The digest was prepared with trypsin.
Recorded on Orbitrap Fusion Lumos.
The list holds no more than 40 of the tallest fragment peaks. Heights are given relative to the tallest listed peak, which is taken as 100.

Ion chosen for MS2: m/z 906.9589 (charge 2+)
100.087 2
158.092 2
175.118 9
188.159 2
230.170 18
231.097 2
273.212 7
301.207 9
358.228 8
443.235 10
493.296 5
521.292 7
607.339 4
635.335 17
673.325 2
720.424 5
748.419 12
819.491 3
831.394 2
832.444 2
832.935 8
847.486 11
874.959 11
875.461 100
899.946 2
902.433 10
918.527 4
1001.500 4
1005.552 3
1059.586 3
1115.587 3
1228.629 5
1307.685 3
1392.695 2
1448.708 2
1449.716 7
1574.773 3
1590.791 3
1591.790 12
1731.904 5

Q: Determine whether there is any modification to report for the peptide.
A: Yes. To be listed: a TMT 6/10/11-plex tag on the N-terminus and oxidation on M14.

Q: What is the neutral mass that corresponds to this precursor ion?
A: That works out to 1811.903 Da: (m/z − 1.00728) × 2.

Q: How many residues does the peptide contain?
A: The peptide has 15 residues.

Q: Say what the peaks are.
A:
* 175.118 = y1
* 301.207 = b1
* 358.228 = b2
* 521.292 = b3
* 635.335 = b4
* 748.419 = b5
* 847.486 = b6
* 918.527 = b7
* 1005.552 = b8
* 158.092 = y1-NH3
* 443.235 = y4-CH4SO
* 673.325 = y6-CH4SO
* 831.394 = y8-CH4SO
* 902.433 = y9-CH4SO
* 1001.500 = y10-CH4SO
* 1228.629 = y12-CH4SO
* 1448.708 = y14-CH4SO
* 273.212 = a1
* 493.296 = a3
* 607.339 = a4
* 720.424 = a5
* 819.491 = a6
* 874.959 = precursor-CH4SO^2
* 230.170 = tag ion

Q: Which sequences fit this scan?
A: (+229.16)-AGYNLVASATEGQM(+15.99)R, probability 99%

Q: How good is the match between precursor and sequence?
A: The mass error is -0.4 ppm, as the calculated m/z is 906.9592.

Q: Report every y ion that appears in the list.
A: y1.